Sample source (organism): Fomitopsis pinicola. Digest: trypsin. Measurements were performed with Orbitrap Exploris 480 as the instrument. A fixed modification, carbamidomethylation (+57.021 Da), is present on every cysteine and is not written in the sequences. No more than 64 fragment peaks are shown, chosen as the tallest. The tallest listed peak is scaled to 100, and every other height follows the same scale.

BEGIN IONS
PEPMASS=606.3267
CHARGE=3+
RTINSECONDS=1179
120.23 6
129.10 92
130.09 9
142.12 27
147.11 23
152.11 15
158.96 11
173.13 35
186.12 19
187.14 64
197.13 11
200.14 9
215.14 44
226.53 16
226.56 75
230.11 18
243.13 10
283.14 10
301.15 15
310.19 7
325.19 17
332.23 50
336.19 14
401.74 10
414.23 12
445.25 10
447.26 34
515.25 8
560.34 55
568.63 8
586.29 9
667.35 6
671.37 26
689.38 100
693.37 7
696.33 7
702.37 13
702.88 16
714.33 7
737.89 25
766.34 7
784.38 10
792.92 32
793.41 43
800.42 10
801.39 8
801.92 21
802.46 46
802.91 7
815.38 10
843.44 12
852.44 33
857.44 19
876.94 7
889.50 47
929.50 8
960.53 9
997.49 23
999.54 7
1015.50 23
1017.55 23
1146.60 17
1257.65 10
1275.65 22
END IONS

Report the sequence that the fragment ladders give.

The precursor appears at m/z 606.3267 with charge 3+; its neutral mass is 1815.958 Da.

y ions read from the C-terminal end; the starting point is water plus a proton (19.018):
y1 147.11: +128.09 = K
y3 332.23: +185.12 = a mass that would fit G + K
y4 447.26: +115.03 = D
y5 560.34: +113.08 = L/I
y6 689.38: +129.04 = E
y7 802.46: +113.08 = L/I
y8 889.50: +87.04 = S
y9 960.53: +71.03 = A
y10 1017.55: +57.02 = G
y11 1146.60: +129.05 = E
y12 1275.65: +129.05 = E
From the final y ion to the full peptide (MH+): 541.32 = residues left unassigned

Take a proton (1.007) as the start and read the b series from the N-terminus:
b2 215.14: +214.13 = a mass that would fit L/I + T
b4 414.23: +199.09 = a mass that would fit A + Q
b6 671.37: +257.14 = a mass that would fit E + K, or R + T
b7 800.42: +129.05 = E
b8 857.44: +57.02 = G
b10 1015.50: +158.06 = a mass that would fit A + S, or G + T

Given the precursor mass, the b ion at 414.23 and the y ion at 1275.65 break bonds that are 128.09 apart: K

Sequence with mass gaps: <gap 214.13><gap 199.09>KEEGASLELD<gap 185.12>K. Read L as L or I.

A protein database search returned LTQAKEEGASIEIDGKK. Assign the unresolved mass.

The gap of 214.13 is LT, calculated 214.132.
The gap of 199.09 is QA, calculated 199.096.
The gap of 185.12 is GK, calculated 185.116.
Calculated mass 1815.958 Da; observed 1815.958 Da.

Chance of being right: 0.99
Labelled peaks: y1-H2O (129.10) | y1-NH3 (130.09) | y1 (147.11) | internal GK (186.12) | a2 (187.14) | b2-H2O (197.13) | internal AK (200.14) | b2 (215.14) | internal TQ (230.11) | internal IE (243.13) | internal TQA-H2O (283.14) | internal TQA (301.15) | b3-H2O (325.19) | y3 (332.23) | b6²⁺ (336.19) | y7²⁺ (401.74) | b4 (414.23) | y8²⁺ (445.25) | y4 (447.26) | y5 (560.34) | y16³⁺ (568.63) | b6 (671.37) | y6 (689.38) | y13-H2O²⁺ (693.37) | y13²⁺ (702.37) | y13²⁺ 13C (702.88) | y14²⁺ (737.89) | y15-H2O²⁺ (792.92) | y15-NH3²⁺ (793.41) | b7 (800.42) | y15²⁺ (801.92) | y7 (802.46) | y16-H2O²⁺ (843.44) | y16²⁺ (852.44) | b8 (857.44) | y8 (889.50) | y9 (960.53) | b10-H2O (997.49) | y10-H2O (999.54) | b10 (1015.50) | y10 (1017.55) | y11 (1146.60) | b12 (1257.65) | y12 (1275.65)